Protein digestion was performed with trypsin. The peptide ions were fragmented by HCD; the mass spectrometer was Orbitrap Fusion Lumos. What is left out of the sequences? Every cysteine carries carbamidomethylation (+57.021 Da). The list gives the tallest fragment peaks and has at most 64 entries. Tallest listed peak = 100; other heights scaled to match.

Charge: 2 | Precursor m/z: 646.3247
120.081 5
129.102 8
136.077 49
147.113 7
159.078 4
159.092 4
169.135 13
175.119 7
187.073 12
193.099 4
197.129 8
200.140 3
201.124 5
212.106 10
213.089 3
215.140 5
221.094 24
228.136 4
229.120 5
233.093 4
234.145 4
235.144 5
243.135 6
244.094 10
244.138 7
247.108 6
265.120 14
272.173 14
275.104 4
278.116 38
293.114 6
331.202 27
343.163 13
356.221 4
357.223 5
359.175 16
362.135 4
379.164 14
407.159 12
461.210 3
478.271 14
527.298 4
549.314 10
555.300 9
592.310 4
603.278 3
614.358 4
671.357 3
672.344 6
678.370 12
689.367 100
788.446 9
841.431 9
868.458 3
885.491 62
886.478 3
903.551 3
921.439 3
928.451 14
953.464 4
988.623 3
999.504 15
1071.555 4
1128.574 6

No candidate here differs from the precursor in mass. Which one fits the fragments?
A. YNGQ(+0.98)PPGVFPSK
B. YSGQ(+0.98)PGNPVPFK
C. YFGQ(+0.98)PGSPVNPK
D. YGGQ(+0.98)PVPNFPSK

Answer: D
Matches (b and y ions) = 6 for A, 2 for B, 2 for C and 13 for D.

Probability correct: 99%
What each peak is:
imm. F 120.08
y1-H2O 129.10
imm. Y 136.08
y1 147.11
internal GQ(+0.98)-CO 159.08
internal PV-CO 169.14
internal GQ(+0.98) 187.07
a2 193.10
internal PV 197.13
internal PN 212.11
b2 221.09
y2 234.15
internal GGQ(+0.98) 244.09
b3 278.12
y3 331.20
internal PNF 359.18
a4 379.16
b4 407.16
y4 478.27
internal PVPNF 555.30
y5 592.31
b6 603.28
y6-H2O 671.36
y6-NH3 672.34
y6 689.37
y7 788.45
y8-NH3 868.46
y8 885.49
y10 1071.56
y11 1128.57